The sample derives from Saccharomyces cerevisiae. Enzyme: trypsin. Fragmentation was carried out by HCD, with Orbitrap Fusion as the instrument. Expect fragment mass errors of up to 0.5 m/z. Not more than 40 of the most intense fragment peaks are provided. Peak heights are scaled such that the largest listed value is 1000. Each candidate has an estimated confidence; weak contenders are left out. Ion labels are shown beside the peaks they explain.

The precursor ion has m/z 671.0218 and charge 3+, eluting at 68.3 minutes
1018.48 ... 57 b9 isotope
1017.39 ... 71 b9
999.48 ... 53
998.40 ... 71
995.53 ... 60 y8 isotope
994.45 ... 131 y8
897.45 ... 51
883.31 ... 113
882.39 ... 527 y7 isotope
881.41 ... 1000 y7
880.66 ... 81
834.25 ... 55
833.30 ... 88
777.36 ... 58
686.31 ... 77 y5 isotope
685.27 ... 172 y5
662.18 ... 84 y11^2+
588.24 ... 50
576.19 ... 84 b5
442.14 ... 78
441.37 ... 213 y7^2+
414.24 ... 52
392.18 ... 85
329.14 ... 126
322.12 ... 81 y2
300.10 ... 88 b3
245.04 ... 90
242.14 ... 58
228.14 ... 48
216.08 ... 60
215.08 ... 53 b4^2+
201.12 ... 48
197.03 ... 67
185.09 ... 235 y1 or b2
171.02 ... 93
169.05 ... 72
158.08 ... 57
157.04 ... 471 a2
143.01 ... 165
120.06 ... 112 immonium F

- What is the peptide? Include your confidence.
  AIDEFITNLIPVYAEHR(+10)
P(correct): 0.99

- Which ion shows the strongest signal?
  The ion y7 gives the peak at m/z 881.41; it corresponds to the last 7 residues (PVYAEHR), charge 1+.

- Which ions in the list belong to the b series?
  b3, b4, b5 and b9.